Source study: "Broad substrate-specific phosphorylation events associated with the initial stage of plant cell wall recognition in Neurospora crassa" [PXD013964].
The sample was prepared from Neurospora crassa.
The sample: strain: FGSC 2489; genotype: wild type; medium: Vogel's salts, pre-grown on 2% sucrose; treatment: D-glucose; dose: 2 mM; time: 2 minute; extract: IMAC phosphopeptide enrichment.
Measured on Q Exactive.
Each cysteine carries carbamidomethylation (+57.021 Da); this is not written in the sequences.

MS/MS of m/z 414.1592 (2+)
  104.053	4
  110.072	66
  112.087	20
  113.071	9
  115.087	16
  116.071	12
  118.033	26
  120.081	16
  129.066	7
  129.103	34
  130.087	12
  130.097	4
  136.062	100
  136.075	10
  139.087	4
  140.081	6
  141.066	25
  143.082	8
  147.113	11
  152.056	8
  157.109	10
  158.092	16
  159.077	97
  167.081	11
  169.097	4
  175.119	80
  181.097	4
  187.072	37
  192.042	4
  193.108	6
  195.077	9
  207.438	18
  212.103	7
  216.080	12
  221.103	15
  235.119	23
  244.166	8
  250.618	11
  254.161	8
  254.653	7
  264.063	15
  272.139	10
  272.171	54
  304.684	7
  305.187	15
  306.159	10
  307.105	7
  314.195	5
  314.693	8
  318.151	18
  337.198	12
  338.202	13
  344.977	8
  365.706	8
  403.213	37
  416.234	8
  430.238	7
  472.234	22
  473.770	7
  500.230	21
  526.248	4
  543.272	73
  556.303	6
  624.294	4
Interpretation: DAAS[Phospho]PMR, 0.99
Chemical formula: C29H51N10O14PS
Measured neutral mass: 826.304 Da
Residues whose order the peaks leave open: D1-A2, A3-S4
Labelled peaks:
104.053: imm(M)
112.087: imm(R-NH3)
157.109: y1-H2O
158.092: y1-NH3
159.077: a2
175.119: y1
187.072: b2
272.139: y5-H3PO4++
306.159: y2
403.213: y3
472.234: y4-H3PO4
543.272: y5-H3PO4